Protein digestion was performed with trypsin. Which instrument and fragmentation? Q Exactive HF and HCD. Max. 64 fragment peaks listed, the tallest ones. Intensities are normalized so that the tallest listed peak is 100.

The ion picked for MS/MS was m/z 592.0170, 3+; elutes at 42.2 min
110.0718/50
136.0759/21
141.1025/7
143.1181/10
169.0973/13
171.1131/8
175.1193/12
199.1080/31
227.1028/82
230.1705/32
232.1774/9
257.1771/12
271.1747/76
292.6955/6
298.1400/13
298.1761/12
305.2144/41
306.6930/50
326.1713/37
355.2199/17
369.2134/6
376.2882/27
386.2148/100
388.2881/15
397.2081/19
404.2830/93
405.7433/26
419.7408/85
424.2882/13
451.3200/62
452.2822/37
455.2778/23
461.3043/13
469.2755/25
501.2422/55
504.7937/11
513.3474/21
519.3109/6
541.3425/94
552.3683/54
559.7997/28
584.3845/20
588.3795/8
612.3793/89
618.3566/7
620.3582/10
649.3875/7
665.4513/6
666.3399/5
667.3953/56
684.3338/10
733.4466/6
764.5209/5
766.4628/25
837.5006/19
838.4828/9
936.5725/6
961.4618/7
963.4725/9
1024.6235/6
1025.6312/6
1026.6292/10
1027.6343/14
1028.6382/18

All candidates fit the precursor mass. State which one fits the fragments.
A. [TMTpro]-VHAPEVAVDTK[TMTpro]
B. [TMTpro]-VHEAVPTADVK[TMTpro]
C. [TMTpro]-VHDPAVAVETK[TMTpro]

[TMTpro]-VHAPEVAVDTK[TMTpro], candidate A. Per candidate, the matched b and y ions number 16 for A, 6 for B and 5 for C.

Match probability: 99%
Fragment assignments:
ion	m/z
imm H	110.0718
int AP-CO	141.1025
int VA-CO	143.1181
int AP	169.0973
int VA	171.1131
int PE-CO	199.1080
int PE	227.1028
b2++	271.1747
int APE	298.1400
whole tag	305.2144
b3++	306.6930
int PEV	326.1713
b4++	355.2199
a1	376.2882
int APEV	397.2081
b1	404.2830
b5++	419.7408
y1	451.3200
b6++	469.2755
b7++	504.7937
a2	513.3474
b2	541.3425
y2	552.3683
a3	584.3845
b3	612.3793
y3-H2O	649.3875
y3	667.3953
y4	766.4628
y5	837.5006
b5	838.4828
y6	936.5725